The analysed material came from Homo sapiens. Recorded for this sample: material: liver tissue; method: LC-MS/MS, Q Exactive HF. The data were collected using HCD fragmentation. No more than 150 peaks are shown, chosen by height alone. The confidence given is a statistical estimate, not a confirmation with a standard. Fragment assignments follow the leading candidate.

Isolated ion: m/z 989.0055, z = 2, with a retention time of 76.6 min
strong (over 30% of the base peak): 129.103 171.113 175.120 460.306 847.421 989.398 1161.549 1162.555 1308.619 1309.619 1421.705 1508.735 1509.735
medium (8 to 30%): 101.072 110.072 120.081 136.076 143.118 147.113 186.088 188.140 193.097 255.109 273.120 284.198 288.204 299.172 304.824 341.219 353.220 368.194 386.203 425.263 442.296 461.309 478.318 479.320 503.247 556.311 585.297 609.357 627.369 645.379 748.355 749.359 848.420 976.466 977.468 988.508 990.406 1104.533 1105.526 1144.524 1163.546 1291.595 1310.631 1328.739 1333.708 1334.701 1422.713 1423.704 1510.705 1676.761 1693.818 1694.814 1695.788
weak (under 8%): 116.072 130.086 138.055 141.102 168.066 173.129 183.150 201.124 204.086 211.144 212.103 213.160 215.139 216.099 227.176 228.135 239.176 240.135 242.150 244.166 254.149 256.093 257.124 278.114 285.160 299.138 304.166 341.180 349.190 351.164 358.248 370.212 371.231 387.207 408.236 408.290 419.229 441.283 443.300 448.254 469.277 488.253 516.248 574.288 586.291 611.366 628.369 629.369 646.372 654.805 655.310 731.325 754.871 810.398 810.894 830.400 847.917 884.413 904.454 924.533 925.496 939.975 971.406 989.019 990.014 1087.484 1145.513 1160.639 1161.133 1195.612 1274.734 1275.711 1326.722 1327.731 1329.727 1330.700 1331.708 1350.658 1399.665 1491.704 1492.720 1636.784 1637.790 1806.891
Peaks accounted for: 1161.549 y9 | 1308.619 y10 | 1309.619 y10 13C | 1162.555 y9 13C | 171.113 b2 | 1508.735 y12 | 1509.735 y12 13C | 175.120 y1 | 1421.705 y11 | 847.421 y6 | 143.118 a2 | 748.355 y5 | 299.172 int(IGQ) | 976.466 y7 | 1693.818 y14 | 120.081 imm F | 585.297 y4 | 1422.713 y11 13C | 1694.814 y14 13C | 136.076 imm Y | 1310.631 y10 13C2 | 1104.533 y8 | 977.468 y7 13C | 848.420 y6 13C | 425.263 y3 | 186.088 int(GQ) | 288.204 y2 | 284.198 b3 | 101.072 imm Q | 255.109 int(GQS-H2O) | 273.120 int(GQS) | 341.219 b4 | 110.072 imm H | 1144.524 y9-NH3 | 386.203 int(IGQS) | 1291.595 y10-NH3 | 556.311 b6 | 749.359 y5 13C | 1423.704 y11 13C2 | 201.124 int(SL) | 173.129 int(SL-CO) | 754.871 y12(2+) | 216.099 int(QS) | 1806.891 y15 | 213.160 int(VI) | 469.277 b5 | 830.400 y6-NH3 | 1491.704 y12-NH3 | 441.283 a5 | 1492.720 y12-NH3 13C | 408.236 y3-NH3 | 1636.784 y13 | 731.325 y5-NH3 | 387.207 int(IGQS) 13C
Top hit: AVIGQSLFGQEVYC[Carbamidomethyl]HLR [0.99]
Modifications: carbamidomethylation on C14
Precursor error: +1.3 ppm
Backbone bonds with an ion: 15 of 16
From protein: Cytosolic 10-formyltetrahydrofolate dehydrogenase (ALDH1L1, O75891)
Residues: 4-20
Observed mass: 1975.996 Da